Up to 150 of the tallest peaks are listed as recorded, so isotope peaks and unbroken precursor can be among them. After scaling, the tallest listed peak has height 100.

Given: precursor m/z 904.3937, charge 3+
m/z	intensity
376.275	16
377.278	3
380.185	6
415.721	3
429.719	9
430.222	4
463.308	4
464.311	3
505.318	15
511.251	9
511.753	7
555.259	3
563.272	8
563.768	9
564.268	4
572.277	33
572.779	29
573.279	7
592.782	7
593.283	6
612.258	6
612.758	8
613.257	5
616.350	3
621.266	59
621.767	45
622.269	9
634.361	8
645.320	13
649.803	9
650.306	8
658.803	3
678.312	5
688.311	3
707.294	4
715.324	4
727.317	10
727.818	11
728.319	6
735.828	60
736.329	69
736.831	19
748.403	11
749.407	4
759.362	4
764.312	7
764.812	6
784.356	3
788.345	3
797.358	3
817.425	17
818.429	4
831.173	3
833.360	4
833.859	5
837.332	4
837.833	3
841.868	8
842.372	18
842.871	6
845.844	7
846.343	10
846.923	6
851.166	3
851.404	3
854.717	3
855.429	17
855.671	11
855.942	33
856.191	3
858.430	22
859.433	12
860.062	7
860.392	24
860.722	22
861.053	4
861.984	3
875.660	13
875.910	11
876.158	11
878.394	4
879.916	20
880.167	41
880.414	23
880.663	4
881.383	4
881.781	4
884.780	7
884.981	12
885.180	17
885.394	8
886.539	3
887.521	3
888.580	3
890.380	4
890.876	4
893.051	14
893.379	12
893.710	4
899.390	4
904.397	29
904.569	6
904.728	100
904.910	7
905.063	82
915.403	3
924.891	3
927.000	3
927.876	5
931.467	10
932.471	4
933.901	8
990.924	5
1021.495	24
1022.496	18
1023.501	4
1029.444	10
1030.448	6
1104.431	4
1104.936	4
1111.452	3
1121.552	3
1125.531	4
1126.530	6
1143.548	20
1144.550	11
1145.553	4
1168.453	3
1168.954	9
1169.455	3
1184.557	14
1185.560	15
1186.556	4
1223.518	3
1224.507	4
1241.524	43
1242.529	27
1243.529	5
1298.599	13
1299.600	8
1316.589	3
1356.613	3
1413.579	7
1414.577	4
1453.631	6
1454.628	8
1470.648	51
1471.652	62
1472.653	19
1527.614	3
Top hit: (tmt)-YHDNVYYNGDPDNS(ph)NEEK(tmt) (prob. 99%)
Modifications: a TMT 6/10/11-plex tag on the N-terminus, phosphorylation on S14 and a TMT 6/10/11-plex tag on K18 | Elemental formula: C108[13C]8H166N27[15N]2O44P | Calculated mass: 2710.1590 Da | Precursor mass error: +0.1 ppm | Bond coverage: 15 of 17 | Taxon: Plasmodium falciparum | Observed mass: 2710.159 Da | Order taken from the database: Y1-D3
Peaks accounted for: y1 at 376.275; y1 iso1 at 377.278; b4²⁺ at 380.185; b5²⁺ at 429.719; b5²⁺ iso1 at 430.222; y2 at 505.318; b6²⁺ at 511.251; b6²⁺ iso1 at 511.753; y8-H3PO4²⁺ at 572.277; y8-H3PO4²⁺ iso1 at 572.779; y8-H3PO4²⁺ iso2 at 573.279; b7²⁺ at 592.782; b7²⁺ iso1 at 593.283; y8-H2O²⁺ at 612.258; y8-NH3²⁺ at 612.758; y8-NH3²⁺ iso1 at 613.257; y3-H2O at 616.350; y8²⁺ at 621.266; y8²⁺ iso1 at 621.767; y8²⁺ iso2 at 622.269; y3 at 634.361; b3 at 645.320; b8²⁺ at 649.803; b8²⁺ iso1 at 650.306; b9²⁺ at 678.312; y10²⁺ at 707.294; y11-H3PO4²⁺ at 715.324; b10-NH3²⁺ at 727.317; b10-NH3²⁺ iso1 at 727.818; b10-NH3²⁺ iso2 at 728.319; b10²⁺ at 735.828; b10²⁺ iso1 at 736.329; b10²⁺ iso2 at 736.831; y4 at 748.403; y4 iso1 at 749.407; b4 at 759.362; y11²⁺ at 764.312; y11²⁺ iso1 at 764.812; b11²⁺ at 784.356; y5-H3PO4 at 817.425; y5-H3PO4 iso1 at 818.429; b12-NH3²⁺ at 833.360; b12-NH3²⁺ iso1 at 833.859; y12-NH3²⁺ at 837.332; y12-NH3²⁺ iso1 at 837.833; b12²⁺ at 841.868; y12²⁺ at 845.844; y12²⁺ iso1 at 846.343; b5 at 858.430; b5 iso1 at 859.433; y13-H3PO4²⁺ at 878.394; b13-NH3²⁺ at 890.380; b13-NH3²⁺ iso1 at 890.876; precursor³⁺ at 904.397; y5 at 915.403; y6-H3PO4 at 931.467; y6-H3PO4 iso1 at 932.471; b6 at 1021.495; b6 iso1 at 1022.496; b6 iso2 at 1023.501; y6 at 1029.444; y6 iso1 at 1030.448; y8-H3PO4 at 1143.548; y8-H3PO4 iso1 at 1144.550; y8-H3PO4 iso2 at 1145.553; b17²⁺ at 1168.453; b7 at 1184.557; b7 iso1 at 1185.560; b7 iso2 at 1186.556; y8-H2O at 1223.518; y8-NH3 at 1224.507; y8 at 1241.524; y8 iso1 at 1242.529; y8 iso2 at 1243.529; b8 at 1298.599; b8 iso1 at 1299.600; y10 at 1413.579; y10 iso1 at 1414.577; b10-NH3 at 1453.631; b10-NH3 iso1 at 1454.628; b10 at 1470.648; b10 iso1 at 1471.652; b10 iso2 at 1472.653; y11 at 1527.614

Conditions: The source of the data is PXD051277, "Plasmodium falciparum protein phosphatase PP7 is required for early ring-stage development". Sample source (organism): Plasmodium falciparum 3D7. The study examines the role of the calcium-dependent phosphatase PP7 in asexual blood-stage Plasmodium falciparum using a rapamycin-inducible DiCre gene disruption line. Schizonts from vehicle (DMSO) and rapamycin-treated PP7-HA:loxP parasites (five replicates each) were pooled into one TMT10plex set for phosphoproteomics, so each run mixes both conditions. Peptides were produced with trypsin as the protease. MS instrument: Orbitrap Eclipse | fragmentation: CID.